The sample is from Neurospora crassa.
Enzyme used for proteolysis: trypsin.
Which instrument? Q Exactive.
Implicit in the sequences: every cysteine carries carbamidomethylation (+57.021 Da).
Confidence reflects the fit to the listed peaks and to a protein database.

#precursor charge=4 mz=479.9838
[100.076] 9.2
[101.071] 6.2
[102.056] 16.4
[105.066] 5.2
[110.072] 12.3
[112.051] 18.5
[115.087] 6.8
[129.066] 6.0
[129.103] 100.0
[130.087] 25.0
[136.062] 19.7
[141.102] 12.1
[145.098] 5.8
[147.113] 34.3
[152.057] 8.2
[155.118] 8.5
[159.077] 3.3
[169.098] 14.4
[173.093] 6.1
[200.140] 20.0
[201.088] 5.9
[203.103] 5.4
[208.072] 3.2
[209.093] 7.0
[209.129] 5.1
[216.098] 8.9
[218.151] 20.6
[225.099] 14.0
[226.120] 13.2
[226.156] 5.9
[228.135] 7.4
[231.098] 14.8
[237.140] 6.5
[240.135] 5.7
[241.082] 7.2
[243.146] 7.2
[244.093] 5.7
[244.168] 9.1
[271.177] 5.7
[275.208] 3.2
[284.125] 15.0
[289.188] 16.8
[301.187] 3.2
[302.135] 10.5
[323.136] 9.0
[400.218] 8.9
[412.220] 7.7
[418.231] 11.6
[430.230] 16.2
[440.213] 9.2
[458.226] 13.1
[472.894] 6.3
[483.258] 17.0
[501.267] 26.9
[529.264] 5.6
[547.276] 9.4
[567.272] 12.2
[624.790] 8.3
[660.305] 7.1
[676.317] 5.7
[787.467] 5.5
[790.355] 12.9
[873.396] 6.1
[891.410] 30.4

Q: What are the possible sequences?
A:
1) AKTEAPADNKTNEEEAAK, probability 99%

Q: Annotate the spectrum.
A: {"147.113": "y1", "218.151": "y2", "289.188": "y3", "145.098": "y3²⁺", "418.231": "y4", "547.276": "y5", "676.317": "y6", "790.355": "y7", "891.410": "y8", "567.272": "y10²⁺", "624.790": "y11²⁺", "660.305": "y12²⁺", "472.894": "y13³⁺", "200.140": "b2", "301.187": "b3", "430.230": "b4", "501.267": "b5", "129.103": "y1-H2O", "130.087": "y1-NH3", "271.177": "y3-H2O", "400.218": "y4-H2O", "529.264": "y5-H2O", "873.396": "y8-H2O", "412.220": "b4-H2O", "483.258": "b5-H2O", "141.102": "internal AP-CO", "169.098": "internal AP", "173.093": "internal EA-CO", "201.088": "internal EA", "203.103": "internal TE-CO", "216.098": "internal TN", "231.098": "internal TE", "240.135": "internal APA", "243.146": "internal NK", "244.093": "internal NE", "284.125": "internal PAD", "302.135": "internal TEA", "102.056": "Imm-E"}